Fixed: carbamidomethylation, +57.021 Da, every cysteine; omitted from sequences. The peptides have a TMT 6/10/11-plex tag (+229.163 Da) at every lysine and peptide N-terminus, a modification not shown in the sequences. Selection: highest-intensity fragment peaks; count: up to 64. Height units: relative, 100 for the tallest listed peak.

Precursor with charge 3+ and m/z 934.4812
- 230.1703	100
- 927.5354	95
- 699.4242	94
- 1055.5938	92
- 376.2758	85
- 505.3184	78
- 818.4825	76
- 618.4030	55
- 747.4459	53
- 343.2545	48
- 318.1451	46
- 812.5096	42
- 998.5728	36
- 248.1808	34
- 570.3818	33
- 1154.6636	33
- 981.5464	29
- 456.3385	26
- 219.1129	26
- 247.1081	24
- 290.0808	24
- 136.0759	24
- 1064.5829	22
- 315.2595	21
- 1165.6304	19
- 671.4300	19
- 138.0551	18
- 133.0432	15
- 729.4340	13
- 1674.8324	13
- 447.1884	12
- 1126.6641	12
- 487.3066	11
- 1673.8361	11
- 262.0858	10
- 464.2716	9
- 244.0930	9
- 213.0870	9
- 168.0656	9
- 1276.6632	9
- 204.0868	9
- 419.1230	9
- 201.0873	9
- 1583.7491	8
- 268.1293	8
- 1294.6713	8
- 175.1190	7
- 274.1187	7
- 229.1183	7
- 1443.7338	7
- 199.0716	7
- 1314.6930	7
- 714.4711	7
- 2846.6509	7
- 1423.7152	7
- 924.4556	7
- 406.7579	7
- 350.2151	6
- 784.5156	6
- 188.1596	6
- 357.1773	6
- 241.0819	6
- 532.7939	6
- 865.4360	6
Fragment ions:
376.2758  y1
505.3184  y2
618.4030  y3
747.4459  y4
818.4825  y5
981.5464  y6
343.2545  b1
456.3385  b2
570.3818  b3
699.4242  b4
812.5096  b5
927.5354  b6
998.5728  b7
1055.5938  b8
1154.6636  b9
1314.6930  b10
1443.7338  b11
487.3066  y2-H2O
729.4340  y4-H2O
1064.5829  y7-H2O
532.7939  y7-H2O²⁺
1165.6304  y8-CH4SO
1294.6713  y9-CH4SO
1423.7152  y10-CH4SO
1583.7491  y11-CH4SO
315.2595  a1
671.4300  a4
784.5156  a5
1126.6641  a9
201.0873  int. AE
229.1183  int. ID
244.0930  int. NE
262.0858  int. CE-CO
290.0808  int. CE
357.1773  int. LNE
419.1230  int. CEE
133.0432  imm(C(cam))
136.0759  imm(Y)
230.1703  whole tag
Best candidate: ILNEIDAGVCEEM[Oxidation]TYAEIEK
Posterior probability: 0.90
Mods: oxidation on M13; Precursor mass error: +10.7 ppm; Order not fixed by the main ion series: E12-T14

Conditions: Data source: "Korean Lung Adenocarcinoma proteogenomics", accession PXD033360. Sample species: Homo sapiens. Experimental condition: material: lung tissue; clinical group: never-smoker lung adenocarcinoma without EGFR or ALK alteration; extract: tryptic peptides, high-pH reversed-phase fraction, global proteome; fraction: 2. Digestion: trypsin. Setup: Q Exactive, HCD.